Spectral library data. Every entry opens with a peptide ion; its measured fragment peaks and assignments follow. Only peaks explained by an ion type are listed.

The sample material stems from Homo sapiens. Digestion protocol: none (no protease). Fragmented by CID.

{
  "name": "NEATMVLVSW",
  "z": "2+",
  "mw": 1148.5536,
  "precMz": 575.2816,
  "productMz": [205.0975, 292.1293, 391.1980, 504.2822, 547.2196, 603.3506, 628.2784, 629.2609, 646.2875, 759.3720, 841.4156, 858.4399, 945.4731],
  "I": [5, 36, 8, 85, 3, 7, 3, 4, 100, 10, 5, 55, 8],
  "ion": ["y1", "y2", "y3", "y4", "b5", "y5", "b6-H2O", "b6-NH3", "b6", "b7", "b8-NH3", "b8", "b9"]
}
P(correct): 99%